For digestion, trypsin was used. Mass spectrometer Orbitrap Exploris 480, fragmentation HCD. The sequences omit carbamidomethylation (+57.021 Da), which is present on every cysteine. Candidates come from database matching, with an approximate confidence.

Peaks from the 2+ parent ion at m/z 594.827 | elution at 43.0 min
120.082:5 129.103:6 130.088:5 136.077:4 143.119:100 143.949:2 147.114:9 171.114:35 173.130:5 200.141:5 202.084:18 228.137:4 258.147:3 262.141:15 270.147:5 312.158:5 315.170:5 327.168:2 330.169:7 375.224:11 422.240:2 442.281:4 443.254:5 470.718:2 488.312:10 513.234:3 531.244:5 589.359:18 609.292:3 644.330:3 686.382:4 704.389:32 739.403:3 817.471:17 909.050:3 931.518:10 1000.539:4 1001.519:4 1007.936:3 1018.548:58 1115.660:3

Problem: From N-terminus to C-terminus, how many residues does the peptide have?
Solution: Residues: 11.

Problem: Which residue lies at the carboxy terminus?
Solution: The residue is lysine (K).

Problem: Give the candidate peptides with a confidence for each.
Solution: AVSNIN[+0.9840]TLLDK
How sure: high

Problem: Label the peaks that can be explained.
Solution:
* 143.12 = a2
* 1018.55 = y9
* 171.11 = b2
* 704.39 = y6
* 202.08 = int SN
* 589.36 = y5
* 817.47 = y7
* 262.14 = y2
* 375.22 = y3
* 488.31 = y4
* 931.52 = y8
* 147.11 = y1
* 330.17 = int IN[+0.9840]T
* 129.10 = y1-H2O
* 130.09 = y1-NH3
* 315.17 = int SNI
* 443.25 = int IN[+0.9840]TL
* 200.14 = int NI-CO
* 312.16 = int IN[+0.9840]T-H2O
* 1001.52 = y9-NH3
* 686.38 = y6-H2O
* 228.14 = int NI
* 1000.54 = y9-H2O
* 258.15 = b3

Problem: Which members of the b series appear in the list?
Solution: b2 and b3.